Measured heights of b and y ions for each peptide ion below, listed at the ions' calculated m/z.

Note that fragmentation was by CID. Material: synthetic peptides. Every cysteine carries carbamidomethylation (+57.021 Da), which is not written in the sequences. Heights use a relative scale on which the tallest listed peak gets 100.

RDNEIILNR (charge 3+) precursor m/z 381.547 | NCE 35
```text
136.571:1 [b2²⁺]
175.119:7 [y1]
201.627:7 [y3²⁺]
258.114:23 [b4²⁺]
258.169:23 [y4²⁺]
272.135:1 [b2]
289.162:10 [y2]
314.656:53 [b5²⁺]
314.711:53 [y5²⁺]
371.198:46 [b6²⁺]
402.246:52 [y3]
427.740:13 [b7²⁺]
436.253:3 [y7²⁺]
493.767:3 [y8²⁺]
515.221:100 [b4]
515.330:100 [y4]
628.305:31 [b5]
628.414:31 [y5]
741.389:3 [b6]
```

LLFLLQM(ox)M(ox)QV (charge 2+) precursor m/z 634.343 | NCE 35
```text
227.175:27 [b2]
246.145:6 [y2]
374.244:51 [b3]
393.180:14 [y3]
487.328:91 [b4]
540.216:85 [y4]
600.412:100 [b5]
668.274:82 [y5]
728.471:57 [b6]
781.358:49 [y6]
875.506:17 [b7]
894.442:60 [y7]
1022.541:17 [b8]
1041.511:7 [y8]
1150.600:10 [b9]
```

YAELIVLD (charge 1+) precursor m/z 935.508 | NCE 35
```text
346.197:1 [y3]
364.150:4 [b3]
459.281:4 [y4]
477.234:12 [b4]
572.365:6 [y5]
590.318:35 [b5]
689.387:95 [b6]
701.408:1 [y6]
772.445:1 [y7]
802.471:100 [b7]
```

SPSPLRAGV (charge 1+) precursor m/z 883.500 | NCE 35
```text
272.124:1 [b3]
369.177:2 [b4]
402.246:5 [y4]
482.261:1 [b5]
515.330:1 [y5]
612.383:49 [y6]
638.362:63 [b6]
699.415:100 [y7]
709.399:14 [b7]
766.421:57 [b8]
796.468:13 [y8]
```

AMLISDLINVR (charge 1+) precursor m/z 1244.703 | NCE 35
```text
388.230:1 [y3]
429.253:3 [b4]
501.314:2 [y4]
516.285:1 [b5]
614.398:100 [y5]
631.312:8 [b6]
729.425:5 [y6]
744.396:10 [b7]
816.457:2 [y7]
857.480:4 [b8]
929.541:3 [y8]
971.523:2 [b9]
1042.625:7 [y9]
1070.591:6 [b10]
1173.666:1 [y10]
```

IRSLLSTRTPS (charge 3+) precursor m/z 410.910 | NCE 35
```text
203.103:10 [y2]
230.629:1 [y4²⁺]
235.658:3 [b4²⁺]
270.192:3 [b2]
281.153:16 [y5²⁺]
292.200:71 [b5²⁺]
304.150:10 [y3]
324.669:100 [y6²⁺]
335.716:35 [b6²⁺]
357.224:5 [b3]
381.211:7 [y7²⁺]
386.240:11 [b7²⁺]
437.753:1 [y8²⁺]
460.251:16 [y4]
464.290:17 [b8²⁺]
470.309:36 [b4]
481.269:1 [y9²⁺]
514.814:41 [b9²⁺]
561.299:36 [y5]
563.341:4 [b10²⁺]
583.393:61 [b5]
648.331:78 [y6]
670.425:6 [b6]
761.415:1 [y7]
```

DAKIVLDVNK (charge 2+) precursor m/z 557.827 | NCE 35
```text
187.071:1 [b2]
261.156:7 [y2]
315.166:11 [b3]
344.205:1 [y6²⁺]
360.224:25 [y3]
378.219:1 [b7²⁺]
428.250:44 [b4]
464.795:52 [y8²⁺]
475.251:18 [y4]
484.774:1 [b9²⁺]
500.314:79 [y9²⁺]
527.319:16 [b5]
588.335:29 [y5]
640.403:11 [b6]
687.404:100 [y6]
755.430:21 [b7]
800.488:78 [y7]
854.498:8 [b8]
928.583:3 [y8]
968.541:4 [b9]
999.620:1 [y9]
```

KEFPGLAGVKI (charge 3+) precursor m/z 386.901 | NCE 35
```text
132.102:9 [y1]
180.136:1 [y3²⁺]
203.110:4 [b3²⁺]
208.647:2 [y4²⁺]
244.166:50 [y5²⁺]
251.637:1 [b4²⁺]
258.145:1 [b2]
260.197:2 [y2]
280.147:1 [b5²⁺]
300.708:8 [y6²⁺]
329.218:2 [y7²⁺]
336.689:37 [b6²⁺]
359.265:15 [y3]
372.208:100 [b7²⁺]
377.745:22 [y8²⁺]
400.719:12 [b8²⁺]
405.213:3 [b3]
416.287:100 [y4]
450.253:16 [b9²⁺]
451.279:3 [y9²⁺]
487.324:44 [y5]
502.266:1 [b4]
514.300:22 [b10²⁺]
559.287:31 [b5]
600.408:2 [y6]
657.429:1 [y7]
672.372:43 [b6]
743.409:1 [b7]
754.482:1 [y8]
800.430:1 [b8]
899.499:2 [b9]
901.551:1 [y9]
```

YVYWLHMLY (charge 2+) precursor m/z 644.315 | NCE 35
```text
182.081:2 [y1]
263.139:27 [b2]
282.136:1 [y4²⁺]
295.165:4 [y2]
426.202:13 [b3]
426.206:13 [y3]
497.236:8 [b7²⁺]
513.249:23 [y7²⁺]
553.778:36 [b8²⁺]
563.265:15 [y4]
612.282:10 [b4]
676.349:18 [y5]
725.366:7 [b5]
862.425:32 [b6]
862.428:32 [y6]
993.465:11 [b7]
1025.491:100 [y7]
1106.549:50 [b8]
1124.560:2 [y8]
```